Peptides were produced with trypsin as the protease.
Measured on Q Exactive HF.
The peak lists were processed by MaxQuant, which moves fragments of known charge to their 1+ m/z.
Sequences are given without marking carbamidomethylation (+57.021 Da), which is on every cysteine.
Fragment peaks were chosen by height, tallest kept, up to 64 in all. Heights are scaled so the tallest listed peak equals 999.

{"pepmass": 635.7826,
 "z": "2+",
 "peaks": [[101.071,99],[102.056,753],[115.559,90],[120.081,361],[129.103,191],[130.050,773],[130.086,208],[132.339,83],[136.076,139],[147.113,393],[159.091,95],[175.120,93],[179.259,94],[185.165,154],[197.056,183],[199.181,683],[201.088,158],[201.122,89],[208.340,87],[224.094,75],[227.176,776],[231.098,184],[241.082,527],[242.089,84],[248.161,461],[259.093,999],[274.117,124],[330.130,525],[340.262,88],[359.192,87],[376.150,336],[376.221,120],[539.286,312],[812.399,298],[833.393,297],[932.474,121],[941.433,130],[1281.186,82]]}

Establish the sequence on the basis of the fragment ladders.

Precursor (2+) at m/z 635.7826: neutral mass 1269.551 Da.

Series: y; read from: C-terminus; start: water plus a proton (19.018):
y1 147.113: +128.095 = K
y2 248.161: +101.048 = T
y3 376.221: +128.060 = Q
y4 539.286: +163.065 = Y
y6 812.399: +273.113 = a gap that may be C(+57.02) + L/I, or S + W (this step gives no order)
y7 941.433: +129.034 = E
From the last y ion to the intact peptide (MH+): 329.12 = an unresolved gap

b series, read from the N-terminus, beginning at a proton (1.007):
b1 130.050: +129.043 = possibly E
b2 259.093: +129.043 = E
b3 330.130: +71.037 = A

These steps get as far as [129.043 Da]EAE[273.113 Da]YQTK, leaving the gaps open.

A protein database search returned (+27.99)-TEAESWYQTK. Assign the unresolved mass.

(+27.99)-T weighs 129.043, for the gap of 129.043.
SW weighs 273.111, for the gap of 273.113.
Its calculated mass is 1269.551 Da, and the precursor gives 1269.551.

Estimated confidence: 90%
Assignments: imm. Q 101.071, a1 102.056, y1-18 129.103, b1 130.050, y1-17 130.086, imm. Y 136.076, y1 147.113, imm. W 159.091, int(EA) 201.088, a2 231.098, b2-18 241.082, y2 248.161, b2 259.093, int(SW) 274.117, b3 330.130, y3-17 359.192, y3 376.221, y4 539.286, y6 812.399, y7 941.433